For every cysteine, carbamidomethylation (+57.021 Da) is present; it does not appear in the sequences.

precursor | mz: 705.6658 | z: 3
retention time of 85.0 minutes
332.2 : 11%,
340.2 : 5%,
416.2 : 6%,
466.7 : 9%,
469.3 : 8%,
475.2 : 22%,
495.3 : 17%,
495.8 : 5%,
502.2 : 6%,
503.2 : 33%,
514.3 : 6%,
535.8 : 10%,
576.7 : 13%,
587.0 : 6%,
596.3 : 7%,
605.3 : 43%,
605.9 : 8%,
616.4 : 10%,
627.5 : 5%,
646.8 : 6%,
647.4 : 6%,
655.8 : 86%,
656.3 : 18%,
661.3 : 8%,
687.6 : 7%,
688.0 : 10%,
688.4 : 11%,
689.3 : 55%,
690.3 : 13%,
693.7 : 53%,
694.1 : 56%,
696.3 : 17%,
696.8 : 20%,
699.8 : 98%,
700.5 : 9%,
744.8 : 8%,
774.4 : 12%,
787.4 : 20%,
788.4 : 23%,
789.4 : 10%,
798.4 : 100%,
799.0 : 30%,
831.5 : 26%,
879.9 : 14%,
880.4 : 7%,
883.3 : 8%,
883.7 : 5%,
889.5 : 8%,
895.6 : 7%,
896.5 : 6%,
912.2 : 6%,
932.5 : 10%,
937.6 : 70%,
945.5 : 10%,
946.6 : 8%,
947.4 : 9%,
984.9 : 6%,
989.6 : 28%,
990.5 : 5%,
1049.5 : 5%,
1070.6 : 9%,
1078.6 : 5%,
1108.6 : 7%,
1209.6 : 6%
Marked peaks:
332.2  y4+
469.3  y5+ +H
616.4  y6+ +F
774.4  y8+ +GT
831.5  y9+ +G
932.5  y10+ +T
466.7  y10++
989.6  y11+ +G
495.3  y11++
576.7  y12++ +Y
1209.6  y13+ +G
605.3  y13++
655.8  y14++ +T
798.4  y16++ +WV
879.9  y17++ +Y
937.6  y18++ +D
646.8  y14-H2O++
696.3  y15-H2O++
340.2  b3-NH3+
502.2  b4-H2O+
503.2  b4-NH3+
688.4  b5-H2O+
689.3  b5-NH3+
787.4  b6-H2O+
788.4  b6-NH3+
889.5  b7-NH3+
945.5  b8-H2O+
1108.6  b9-H2O+
947.4  b18-H2O++
690.3  b5-NH3+ M+1
789.4  b6-NH3+ M+1
990.5  y11+ M+1
Best match: QLDYWVTGYGTGGTFHGAGK
Match confidence: secure, 99%
Formula: C97H135N25O29
Theoretical neutral mass: 2113.9858 Da
Explained intensity: 60%
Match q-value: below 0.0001
Protein match: Tryptophan synthase beta chain-like PALP domain-containing protein (AB1Y20_009742, A0AB34K5D7)
Residues: 203-222
Organism: Prymnesium parvum
Observed mass: 2113.976 Da
Stretches of unproven order: Q1-L2, W5-V6, G13-T14, G17-K20

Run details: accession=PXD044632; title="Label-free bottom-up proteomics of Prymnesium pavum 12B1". The origin of the sample is Prymnesium parvum. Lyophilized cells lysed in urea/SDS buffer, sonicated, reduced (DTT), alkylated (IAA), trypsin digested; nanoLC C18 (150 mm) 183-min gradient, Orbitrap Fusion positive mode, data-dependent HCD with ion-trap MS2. Recorded for this sample: strain: 12B1; material: lyophilized cell pellet; extract: tryptic peptides (urea/SDS lysate). Digestion of the proteins employed trypsin. The instrument in this experiment was Orbitrap Fusion; ions were fragmented by CID. Fragment masses are of low resolution, good to about 0.5 m/z.